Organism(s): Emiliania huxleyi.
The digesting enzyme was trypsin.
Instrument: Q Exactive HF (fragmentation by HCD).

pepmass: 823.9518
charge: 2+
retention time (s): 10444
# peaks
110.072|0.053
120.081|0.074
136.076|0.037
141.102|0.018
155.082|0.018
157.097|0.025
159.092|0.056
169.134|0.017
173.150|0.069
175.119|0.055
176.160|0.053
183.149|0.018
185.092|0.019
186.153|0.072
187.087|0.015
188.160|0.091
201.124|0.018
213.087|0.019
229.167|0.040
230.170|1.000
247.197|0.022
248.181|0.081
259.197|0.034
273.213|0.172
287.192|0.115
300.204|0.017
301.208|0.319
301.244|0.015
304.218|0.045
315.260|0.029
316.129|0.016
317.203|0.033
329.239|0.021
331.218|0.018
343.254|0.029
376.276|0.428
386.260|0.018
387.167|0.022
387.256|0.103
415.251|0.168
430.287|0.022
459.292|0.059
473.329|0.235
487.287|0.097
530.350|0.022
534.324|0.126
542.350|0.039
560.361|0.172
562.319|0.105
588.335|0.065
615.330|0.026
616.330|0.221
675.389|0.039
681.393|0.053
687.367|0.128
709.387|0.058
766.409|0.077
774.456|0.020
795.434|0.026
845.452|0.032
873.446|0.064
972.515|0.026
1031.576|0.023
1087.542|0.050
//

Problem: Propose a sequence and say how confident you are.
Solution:
1. (+229.16)-AWEAWVDSPK(+229.16) - secure

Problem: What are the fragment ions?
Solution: y1 = 376.276; y2 = 473.329; y3 = 560.361; y4 = 675.389; y5 = 774.456; y7 = 1031.576; b1 = 301.208; b2 = 487.287; b3 = 616.330; b4 = 687.367; b5 = 873.446; b6 = 972.515; b7 = 1087.542; y3-H2O = 542.350; a1 = 273.213; a2 = 459.292; a3 = 588.335; a5 = 845.452; internal SP-CO = 157.097; internal SP = 185.092; internal WE = 316.129; internal WEA = 387.167; imm(W) = 159.092; whole tag = 230.170